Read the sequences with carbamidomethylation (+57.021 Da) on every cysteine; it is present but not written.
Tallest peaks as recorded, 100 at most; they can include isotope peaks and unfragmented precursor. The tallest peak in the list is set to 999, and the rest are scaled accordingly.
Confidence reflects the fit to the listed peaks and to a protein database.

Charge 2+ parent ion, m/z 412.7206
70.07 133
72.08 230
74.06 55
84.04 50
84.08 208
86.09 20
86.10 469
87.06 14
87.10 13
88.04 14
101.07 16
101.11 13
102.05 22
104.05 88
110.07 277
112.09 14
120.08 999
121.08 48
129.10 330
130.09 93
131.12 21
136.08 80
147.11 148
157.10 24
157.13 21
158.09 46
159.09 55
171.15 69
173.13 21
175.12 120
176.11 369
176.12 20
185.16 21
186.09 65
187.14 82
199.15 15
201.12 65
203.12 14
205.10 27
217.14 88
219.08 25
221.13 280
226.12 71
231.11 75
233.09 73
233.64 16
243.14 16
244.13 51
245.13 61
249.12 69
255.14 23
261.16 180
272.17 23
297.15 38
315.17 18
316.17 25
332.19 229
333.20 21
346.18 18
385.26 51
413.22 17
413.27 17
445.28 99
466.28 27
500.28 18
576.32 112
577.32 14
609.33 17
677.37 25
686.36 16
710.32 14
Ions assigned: 147.11 = y1, 261.16 = y2, 332.19 = y3, 445.28 = y4, 576.32 = y5, 677.37 = y6, 249.12 = b2, 129.10 = y1-H2O, 130.09 = y1-NH3, 243.14 = y2-H2O, 244.13 = y2-NH3, 315.17 = y3-NH3, 231.11 = b2-H2O, 221.13 = a2, 205.10 = int TM-CO, 217.14 = int MI-CO, 233.09 = int TM, 245.13 = int MI, 316.17 = int MIA, 346.18 = int TMI, 74.06 = imm(T), 84.08 = imm(K-NH3), 86.10 = imm(L/I), 87.06 = imm(N), 101.11 = imm(K), 104.05 = imm(M), 120.08 = imm(F), 87.10 = imm(L/I) iso1, 121.08 = imm(F) iso1, 333.20 = y3 iso1, 577.32 = y5 iso1
Leading candidate: FTMIANK
P(correct): 0.99
Alternative assignments: none in contention
PTMs: none
Formula: C37H61N9O10S
Precursor error: +0.5 ppm
Explained intensity: 64%
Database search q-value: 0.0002
Protein match: Uncharacterized protein (DPMN_013757, A0A9D4S3Y4)
Location: 649-655
Taxon: Dreissena polymorpha
Measured neutral mass: 823.427 Da

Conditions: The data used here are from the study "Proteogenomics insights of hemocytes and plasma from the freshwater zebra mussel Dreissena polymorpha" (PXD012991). Sample: Dreissena polymorpha. Enzymatic digestion was performed using trypsin. The mass spectrometer was Q Exactive.